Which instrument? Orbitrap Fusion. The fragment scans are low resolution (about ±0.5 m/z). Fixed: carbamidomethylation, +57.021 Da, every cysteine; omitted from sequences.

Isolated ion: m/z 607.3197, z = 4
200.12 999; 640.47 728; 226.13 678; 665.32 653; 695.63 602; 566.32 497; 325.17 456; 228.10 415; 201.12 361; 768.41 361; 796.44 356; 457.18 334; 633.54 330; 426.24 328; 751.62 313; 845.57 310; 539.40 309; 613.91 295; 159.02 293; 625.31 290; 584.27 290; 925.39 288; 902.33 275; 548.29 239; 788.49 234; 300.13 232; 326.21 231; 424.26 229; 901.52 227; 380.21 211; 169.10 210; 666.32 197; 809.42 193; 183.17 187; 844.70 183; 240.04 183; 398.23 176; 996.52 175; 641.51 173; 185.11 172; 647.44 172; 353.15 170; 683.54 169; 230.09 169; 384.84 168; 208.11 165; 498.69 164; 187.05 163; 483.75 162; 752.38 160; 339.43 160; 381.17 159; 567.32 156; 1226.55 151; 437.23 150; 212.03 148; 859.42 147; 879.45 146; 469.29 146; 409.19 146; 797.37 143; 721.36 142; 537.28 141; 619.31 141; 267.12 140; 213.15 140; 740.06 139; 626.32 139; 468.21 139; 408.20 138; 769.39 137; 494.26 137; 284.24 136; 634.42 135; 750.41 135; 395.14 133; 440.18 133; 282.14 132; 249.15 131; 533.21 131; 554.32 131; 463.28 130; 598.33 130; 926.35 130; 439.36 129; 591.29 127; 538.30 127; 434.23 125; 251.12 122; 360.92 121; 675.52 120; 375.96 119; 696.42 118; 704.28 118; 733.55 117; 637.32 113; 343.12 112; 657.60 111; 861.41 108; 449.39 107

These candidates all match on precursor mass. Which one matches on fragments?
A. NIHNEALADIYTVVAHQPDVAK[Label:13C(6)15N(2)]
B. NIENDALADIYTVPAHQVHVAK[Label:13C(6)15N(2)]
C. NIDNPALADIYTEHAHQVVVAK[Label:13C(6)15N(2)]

C
b and y ions that find a matching peak: 11 for A, 10 for B and 26 for C.

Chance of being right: 99%
Marked peaks: 200.12 a2 | 226.13 y2 | 695.63 y12²⁺ or y19³⁺ | 325.17 y3 | 228.10 b2 | 457.18 b4 | 751.62 y13²⁺ | 613.91 y11²⁺ | 625.31 b6 | 788.49 y7 | 424.26 y4 | 901.52 y16²⁺ | 809.42 b8 or y14²⁺ | 996.52 y9 | 208.11 y2-H2O | 1226.55 y11 | 859.42 y8 | 721.36 b7-NH3 | 626.32 b6 iso1 | 440.18 b4-NH3 | 554.32 b5 | 343.12 b3